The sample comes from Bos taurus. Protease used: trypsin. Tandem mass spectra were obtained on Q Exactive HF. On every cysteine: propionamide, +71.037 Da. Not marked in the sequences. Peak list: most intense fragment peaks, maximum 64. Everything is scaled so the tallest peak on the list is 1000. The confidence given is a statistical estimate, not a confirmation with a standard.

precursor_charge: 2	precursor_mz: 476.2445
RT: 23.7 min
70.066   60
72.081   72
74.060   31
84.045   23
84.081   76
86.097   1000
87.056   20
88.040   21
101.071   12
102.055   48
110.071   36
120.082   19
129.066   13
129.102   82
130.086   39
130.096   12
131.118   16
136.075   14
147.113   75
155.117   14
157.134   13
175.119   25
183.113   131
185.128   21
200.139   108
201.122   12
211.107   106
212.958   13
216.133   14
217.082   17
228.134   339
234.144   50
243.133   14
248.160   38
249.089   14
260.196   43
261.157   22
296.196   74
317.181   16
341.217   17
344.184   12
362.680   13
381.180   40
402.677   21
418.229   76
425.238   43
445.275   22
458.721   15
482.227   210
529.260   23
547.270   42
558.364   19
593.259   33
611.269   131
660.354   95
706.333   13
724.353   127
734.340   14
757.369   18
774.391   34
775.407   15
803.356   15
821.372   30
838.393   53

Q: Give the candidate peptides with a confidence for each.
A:
- LNLETM(ox)SK 0.99

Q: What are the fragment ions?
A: 147.113 -> y1 +K, 234.144 -> y2 +S, 381.180 -> y3 +M(ox), 482.227 -> y4 +T, 611.269 -> y5 +E, 724.353 -> y6 +L, 362.680 -> y6++, 838.393 -> y7 +N, 228.134 -> b2 +LN, 341.217 -> b3 +L, 129.102 -> y1-H2O, 130.086 -> y1-NH3, 216.133 -> y2-H2O, 317.181 -> y3-CH4SO, 418.229 -> y4-CH4SO, 547.270 -> y5-CH4SO, 593.259 -> y5-H2O, 660.354 -> y6-CH4SO, 821.372 -> y7-NH3, 211.107 -> b2-NH3, 200.139 -> a2, 243.133 -> int LE, 249.089 -> int TM(ox), 344.184 -> int LET, 74.060 -> immonium T, 84.045 -> immonium E-H2O, 84.081 -> immonium K-NH3, 86.097 -> immonium L/I, 87.056 -> immonium N, 102.055 -> immonium E